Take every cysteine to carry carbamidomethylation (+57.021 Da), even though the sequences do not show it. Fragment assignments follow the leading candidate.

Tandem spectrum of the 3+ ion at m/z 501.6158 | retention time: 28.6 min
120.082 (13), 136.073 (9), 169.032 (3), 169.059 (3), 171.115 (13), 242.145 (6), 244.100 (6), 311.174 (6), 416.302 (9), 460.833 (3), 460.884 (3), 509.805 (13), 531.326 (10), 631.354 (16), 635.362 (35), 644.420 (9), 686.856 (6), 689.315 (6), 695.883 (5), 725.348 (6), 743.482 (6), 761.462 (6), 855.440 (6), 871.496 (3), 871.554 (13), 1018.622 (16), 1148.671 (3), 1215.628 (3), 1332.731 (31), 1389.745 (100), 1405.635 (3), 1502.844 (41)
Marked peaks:
120.082: Imm-F
171.115: b2
416.302: y3
509.805: y9^2
531.326: y4
631.354: y11^2
644.420: y5
686.856: y13-NH3^2
689.315: b7
743.482: y6
1018.622: y9
1215.628: b12
1332.731: y12
1389.745: y13
1502.844: precursor
Proposed sequence: IGANEFGAVLDKLR
Confidence: near certain
Molecular formula: C67H111N19O20 | Error: +0.2 ppm | Matched intensity: 71% | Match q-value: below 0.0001 | Neutral mass: 1501.826 Da | Stretches of unproven order: N4-E5, F6-G7, L13-R14

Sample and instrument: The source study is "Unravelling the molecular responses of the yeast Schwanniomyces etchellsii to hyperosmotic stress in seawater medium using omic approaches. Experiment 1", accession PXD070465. The sample: organism: Schwanniomyces etchellsii; strain: CECT 11406; material: yeast cells. Cleaved with trypsin. Source instrument: TripleTOF 6600+.